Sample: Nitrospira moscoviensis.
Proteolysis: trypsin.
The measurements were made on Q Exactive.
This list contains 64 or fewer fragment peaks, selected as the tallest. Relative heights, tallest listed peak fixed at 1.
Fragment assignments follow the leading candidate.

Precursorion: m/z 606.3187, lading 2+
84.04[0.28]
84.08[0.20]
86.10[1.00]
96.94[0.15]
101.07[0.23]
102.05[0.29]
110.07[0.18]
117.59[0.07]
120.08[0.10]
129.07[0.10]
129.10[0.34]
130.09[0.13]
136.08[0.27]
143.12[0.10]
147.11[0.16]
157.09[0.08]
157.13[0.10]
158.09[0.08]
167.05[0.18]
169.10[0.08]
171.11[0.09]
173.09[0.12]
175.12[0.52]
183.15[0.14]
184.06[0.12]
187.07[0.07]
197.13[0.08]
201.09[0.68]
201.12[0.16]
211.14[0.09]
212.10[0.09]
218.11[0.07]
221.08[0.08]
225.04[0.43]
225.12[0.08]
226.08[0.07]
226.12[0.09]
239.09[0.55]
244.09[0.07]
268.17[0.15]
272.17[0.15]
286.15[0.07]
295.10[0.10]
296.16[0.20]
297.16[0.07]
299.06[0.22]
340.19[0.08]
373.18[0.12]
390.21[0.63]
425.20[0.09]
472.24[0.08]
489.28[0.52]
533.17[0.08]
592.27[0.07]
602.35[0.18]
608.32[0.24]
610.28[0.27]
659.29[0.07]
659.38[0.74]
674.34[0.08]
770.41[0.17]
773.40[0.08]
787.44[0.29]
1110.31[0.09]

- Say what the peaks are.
  y1 (175.12) | y3 (390.21) | y4 (489.28) | y5 (602.35) | y6 (659.38) | y7 (787.44) | b2 (225.12) | b3 (296.16) | b4 (425.20) | b6 (610.28) | y1-NH3 (158.09) | y2-NH3 (286.15) | y3-NH3 (373.18) | y7-NH3 (770.41) | b6-H2O (592.27) | a1 (84.04) | a2 (197.13) | a3 (268.17) | int GL-CO (143.12) | int GL (171.11) | int AE-CO (173.09) | int AE (201.09) | Imm-L/I (86.10) | Imm-Q (101.07) | Imm-E (102.05)

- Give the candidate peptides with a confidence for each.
  [Gln->pyro-Glu]-QLAEQGLVSQR (99%)